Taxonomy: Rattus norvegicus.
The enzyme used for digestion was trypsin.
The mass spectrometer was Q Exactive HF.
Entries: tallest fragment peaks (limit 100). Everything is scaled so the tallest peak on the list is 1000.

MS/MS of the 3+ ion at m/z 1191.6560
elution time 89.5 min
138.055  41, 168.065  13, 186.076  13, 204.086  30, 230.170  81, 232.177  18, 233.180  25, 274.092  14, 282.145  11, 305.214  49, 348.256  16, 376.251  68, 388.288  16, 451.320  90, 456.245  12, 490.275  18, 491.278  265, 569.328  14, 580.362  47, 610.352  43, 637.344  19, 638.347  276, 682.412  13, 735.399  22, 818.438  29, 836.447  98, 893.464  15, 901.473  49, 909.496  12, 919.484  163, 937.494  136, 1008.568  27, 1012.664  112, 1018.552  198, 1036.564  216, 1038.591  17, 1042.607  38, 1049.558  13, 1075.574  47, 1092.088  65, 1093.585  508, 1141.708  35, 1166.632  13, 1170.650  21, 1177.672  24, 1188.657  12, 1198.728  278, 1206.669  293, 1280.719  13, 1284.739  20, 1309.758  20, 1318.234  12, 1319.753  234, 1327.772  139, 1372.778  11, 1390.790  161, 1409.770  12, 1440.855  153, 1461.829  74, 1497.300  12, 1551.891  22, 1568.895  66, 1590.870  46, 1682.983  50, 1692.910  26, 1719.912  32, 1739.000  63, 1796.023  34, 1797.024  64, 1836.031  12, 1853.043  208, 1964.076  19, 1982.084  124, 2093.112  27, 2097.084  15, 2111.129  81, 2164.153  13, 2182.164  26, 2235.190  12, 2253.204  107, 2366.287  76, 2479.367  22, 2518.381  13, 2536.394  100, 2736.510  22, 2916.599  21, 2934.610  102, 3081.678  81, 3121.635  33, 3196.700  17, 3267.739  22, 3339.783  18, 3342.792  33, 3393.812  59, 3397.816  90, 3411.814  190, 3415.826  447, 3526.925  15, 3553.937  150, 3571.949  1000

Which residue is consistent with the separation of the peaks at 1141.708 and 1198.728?
The gap amounts to 57.020; the matching residue is glycine (G) at residue mass 57.021.

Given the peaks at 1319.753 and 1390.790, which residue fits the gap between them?
Subtraction gives 71.037, which matches the residue mass of alanine (A) (71.037).

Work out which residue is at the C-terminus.
K, lysine.

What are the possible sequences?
{"(tmtpro)-ADFPTTVGLLAAEEGGGLELEGEK(tmtpro)EK(tmtpro)": "99%"}

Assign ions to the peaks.
1093.585,b(8)+
1206.669,b(9)+
1198.728,y(5)+
638.347,b(3)+
491.278,b(2)+
1319.753,b(10)+
1036.564,b(7)+
1018.552,b(7)-H2O+
919.484,b(6)-H2O+
1390.790,b(11)+
1440.855,y(7)+
1327.772,y(6)+
937.494,b(6)+
1012.664,y(3)+
836.447,b(5)+
451.320,y(1)+
1461.829,b(12)+
376.251,b(1)+
1092.088,y(15)++
1797.024,y(11)+
1682.983,y(9)+
305.214,cleaved tag
580.362,y(2)+
1075.574,b(8)-H2O+
1590.870,b(13)+
610.352,a(3)+
1141.708,y(4)+
1719.912,b(14)+
818.438,b(5)-H2O+
1008.568,a(7)+
735.399,b(4)+
1551.891,y(8)-H2O+
1309.758,y(6)-H2O+
348.256,a(1)+
569.328,int. PTTVGL
1188.657,b(9)-H2O+
1497.300,b(24)++
909.496,a(6)+
456.245,int. PTTVG
1836.031,y(12)-H2O+
1372.778,b(11)-H2O+

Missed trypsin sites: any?
Cleavage did not occur after K24; the total is 1.